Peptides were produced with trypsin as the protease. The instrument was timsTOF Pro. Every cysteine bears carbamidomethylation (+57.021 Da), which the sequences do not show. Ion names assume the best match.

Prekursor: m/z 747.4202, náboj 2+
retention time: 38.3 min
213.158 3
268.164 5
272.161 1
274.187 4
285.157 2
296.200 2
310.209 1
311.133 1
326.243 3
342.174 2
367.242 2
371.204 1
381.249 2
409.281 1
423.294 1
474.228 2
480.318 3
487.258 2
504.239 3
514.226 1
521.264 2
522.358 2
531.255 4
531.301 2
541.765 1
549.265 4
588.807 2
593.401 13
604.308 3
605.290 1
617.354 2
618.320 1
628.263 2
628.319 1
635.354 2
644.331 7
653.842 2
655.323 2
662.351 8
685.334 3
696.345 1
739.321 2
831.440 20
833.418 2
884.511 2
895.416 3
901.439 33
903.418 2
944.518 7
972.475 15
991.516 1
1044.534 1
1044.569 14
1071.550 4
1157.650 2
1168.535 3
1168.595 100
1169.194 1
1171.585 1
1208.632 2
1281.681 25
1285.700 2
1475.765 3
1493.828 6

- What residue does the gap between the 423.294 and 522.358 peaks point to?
  The spacing comes out at 99.064. That corresponds to valine (V), residue mass 99.068.

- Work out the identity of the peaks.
  274.187: y2 +VR | 604.308: y6 | 901.439: y9 +PEA | 972.475: y10 +A | 1071.550: y11 +V | 1168.595: y12 +P | 1281.681: y13 +L | 213.158: b2 +VL | 326.243: b3 +L | 423.294: b4 +P | 522.358: b5 +V | 593.401: b6 +A | 371.204: y3-18 | 1493.828: parent | 268.164: int(PVA) | 381.249: int(LPVA)

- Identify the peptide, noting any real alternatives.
  #1 VLLPVAPEAASGDVR: 0.99
Probably co-isolated: GLNYTLPMASAQVK/2 at m/z 746.89, with 285.157: b3 | 549.265: b5 | 662.351: b6 | 831.440: y8 | 944.518: y9 | 1208.632: y11